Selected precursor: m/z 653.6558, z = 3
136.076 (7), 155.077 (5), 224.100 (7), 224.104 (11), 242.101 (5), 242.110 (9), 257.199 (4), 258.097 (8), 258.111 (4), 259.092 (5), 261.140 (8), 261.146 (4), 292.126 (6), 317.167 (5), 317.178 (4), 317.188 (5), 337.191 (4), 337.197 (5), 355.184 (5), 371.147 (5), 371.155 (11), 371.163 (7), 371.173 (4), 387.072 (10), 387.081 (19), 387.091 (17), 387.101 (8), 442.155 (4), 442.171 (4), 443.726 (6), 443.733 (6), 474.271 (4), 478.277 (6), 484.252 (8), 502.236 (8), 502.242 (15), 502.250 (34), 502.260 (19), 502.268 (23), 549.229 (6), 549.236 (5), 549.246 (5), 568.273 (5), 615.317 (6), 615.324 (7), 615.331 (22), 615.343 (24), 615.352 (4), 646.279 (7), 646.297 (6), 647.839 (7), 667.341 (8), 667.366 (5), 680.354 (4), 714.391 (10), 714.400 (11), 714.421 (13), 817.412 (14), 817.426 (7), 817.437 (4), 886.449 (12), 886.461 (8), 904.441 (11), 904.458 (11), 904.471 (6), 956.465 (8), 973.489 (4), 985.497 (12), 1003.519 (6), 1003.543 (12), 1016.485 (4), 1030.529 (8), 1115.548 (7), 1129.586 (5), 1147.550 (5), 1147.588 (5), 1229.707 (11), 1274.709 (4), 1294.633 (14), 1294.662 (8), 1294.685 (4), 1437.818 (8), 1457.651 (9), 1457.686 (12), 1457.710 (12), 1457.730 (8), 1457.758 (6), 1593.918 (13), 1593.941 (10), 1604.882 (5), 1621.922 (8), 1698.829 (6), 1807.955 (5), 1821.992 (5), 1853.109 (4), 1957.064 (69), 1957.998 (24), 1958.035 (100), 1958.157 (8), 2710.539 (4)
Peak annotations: y2 +IE 261.146, y9 956.465, b4 502.250, b5 +L 615.331, b6 +V 714.400, b7 +C 817.412, b8 +S 904.441, b9 +V 1003.519, b9^2 502.260, b11 +SG 1147.550, b12 +F 1294.633, b12^2 647.839, b13 +Y 1457.710, b16 +PGS 1698.829, b3-H2O 371.155, b4-H2O 484.252, b8-H2O 886.449, b8-H2O^2 443.726, b9-H2O 985.497, b11-H2O 1129.586, PGS-H2O internal 224.104, PGS internal 242.110, SGF internal 292.126, HNLL internal 478.277, immonium Y 136.076
Suggested sequence: HHNLLVCSVSGFYPGSIE (0.99)
Modified residues: none; Formula: C88H131N23O26S; Matched intensity: 27%; Bond coverage: 10 of 17; Precursor neutral mass: 1957.946 Da; Order not fixed by the main ion series: H1-L4, S10-G11, P14-S16, I17-E18

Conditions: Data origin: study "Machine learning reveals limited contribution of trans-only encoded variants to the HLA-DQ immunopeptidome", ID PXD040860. Material from Homo sapiens was analysed. Sample conditions: run type: fraction series; strain: IHW09075; material: HLA-homozygous B lymphoblastoid cells; medium: RPMI with 15% fetal bovine serum and sodium pyruvate; extract: HLA-DQ-bound peptides (SPVL3 antibody affinity eluate); fraction: RP-HPLC fraction 24. These are peptides measured without any protease digest. MS used: TripleTOF 5600.